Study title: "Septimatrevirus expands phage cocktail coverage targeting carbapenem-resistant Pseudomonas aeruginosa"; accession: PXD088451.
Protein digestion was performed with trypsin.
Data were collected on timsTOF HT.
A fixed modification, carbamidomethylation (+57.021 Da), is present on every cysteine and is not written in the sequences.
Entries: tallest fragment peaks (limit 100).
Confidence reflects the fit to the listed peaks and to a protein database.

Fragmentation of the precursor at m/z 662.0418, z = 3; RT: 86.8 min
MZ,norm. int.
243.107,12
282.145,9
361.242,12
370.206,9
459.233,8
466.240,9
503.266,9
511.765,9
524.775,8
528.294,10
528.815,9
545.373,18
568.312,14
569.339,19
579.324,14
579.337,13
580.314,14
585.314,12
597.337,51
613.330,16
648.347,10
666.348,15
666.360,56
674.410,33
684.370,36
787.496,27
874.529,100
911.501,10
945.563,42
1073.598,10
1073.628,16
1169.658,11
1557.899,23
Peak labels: 282.145 b3-NH3+, 361.242 y3+, 466.240 b5-H2O+, 545.373 y5+, 579.324 b6-H2O+, 580.314 b6-NH3+, 597.337 b6+, 666.360 b7-H2O+, 674.410 y6+, 684.370 b7+, 787.496 y7+, 874.529 y8+, 911.501 b9+, 945.563 y9+, 1073.628 y10+, 1169.658 y11-H2O+, 1557.899 y15+
Leading candidate: QVAQGLSINQASLEAILTK (secure)
Mass error: +1.8 ppm | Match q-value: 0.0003 | Measured neutral mass: 1983.104 Da | Order taken from the database: Q1-Q4, G5-L6, I8-N9, A15-I16, L17-K19